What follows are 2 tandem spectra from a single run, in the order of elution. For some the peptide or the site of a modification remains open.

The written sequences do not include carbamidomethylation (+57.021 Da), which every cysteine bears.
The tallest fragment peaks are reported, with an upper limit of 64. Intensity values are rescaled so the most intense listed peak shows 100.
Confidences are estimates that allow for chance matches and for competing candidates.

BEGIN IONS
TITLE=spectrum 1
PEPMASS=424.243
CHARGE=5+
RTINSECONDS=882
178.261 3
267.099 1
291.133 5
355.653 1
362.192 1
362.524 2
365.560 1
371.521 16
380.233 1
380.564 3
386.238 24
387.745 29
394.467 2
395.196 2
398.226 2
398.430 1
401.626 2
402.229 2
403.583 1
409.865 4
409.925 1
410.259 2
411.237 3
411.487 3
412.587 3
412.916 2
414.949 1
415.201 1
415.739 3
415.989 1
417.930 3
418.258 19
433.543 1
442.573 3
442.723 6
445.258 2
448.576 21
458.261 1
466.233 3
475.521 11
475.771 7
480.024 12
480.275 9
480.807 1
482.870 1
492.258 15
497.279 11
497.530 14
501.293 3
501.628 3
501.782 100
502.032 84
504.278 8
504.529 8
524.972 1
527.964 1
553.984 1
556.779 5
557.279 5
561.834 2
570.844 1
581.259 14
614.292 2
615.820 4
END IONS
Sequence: no confident match

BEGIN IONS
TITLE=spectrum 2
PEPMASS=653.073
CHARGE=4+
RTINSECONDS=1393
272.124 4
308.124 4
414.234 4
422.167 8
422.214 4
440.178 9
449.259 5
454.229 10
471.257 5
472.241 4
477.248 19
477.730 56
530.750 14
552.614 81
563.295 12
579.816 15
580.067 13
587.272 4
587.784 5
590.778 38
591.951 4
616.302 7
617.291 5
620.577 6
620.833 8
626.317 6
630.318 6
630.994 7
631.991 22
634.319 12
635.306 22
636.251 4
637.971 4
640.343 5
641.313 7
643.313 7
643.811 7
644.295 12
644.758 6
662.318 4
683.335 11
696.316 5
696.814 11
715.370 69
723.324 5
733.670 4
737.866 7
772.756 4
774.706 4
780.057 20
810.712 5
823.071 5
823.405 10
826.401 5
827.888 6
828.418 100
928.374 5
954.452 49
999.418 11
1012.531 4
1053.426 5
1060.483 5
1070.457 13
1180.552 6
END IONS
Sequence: AAEPKEEAQPEPEEAPAPKKTGTGF
ID confidence: fairly high
Calculated monoisotopic mass: 2608.2657 Da
Termini: one end was not made by the enzyme
Peak identities: 715.370 y14++ | 477.248 y14+++ | 828.418 y16++ | 552.614 y16+++ | 780.057 y22+++ | 823.071 y23+++ | 272.124 b3 | 626.317 b6 | 826.401 b8 | 954.452 b9 | 477.730 b9++ | 1180.552 b11 | 590.778 b11++ | 683.335 internal PKEEAQ | 823.405 y23+++ 13C

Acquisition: Sample: Chlamydomonas reinhardtii. Co-fractionation and crosslinking mass spectrometry to discover conserved protein complexes in Chlamydomonas reinhardtii. A native cell extract was separated by size exclusion chromatography. Each fraction was crosslinked with DSSO and digested with trypsin or chymotrypsin, and each digest was run twice. Sample details: run type: fraction series; strain: UTEX 90; material: whole-cell native extract; treatment: DSSO crosslinking (0.5 mM, 1 hour); extract: size exclusion chromatography fraction of native extract; fraction: SEC fraction 15. The proteins underwent chymotrypsin digestion. The mass spectrometer used was Orbitrap Fusion Lumos, with CID as the fragmentation method.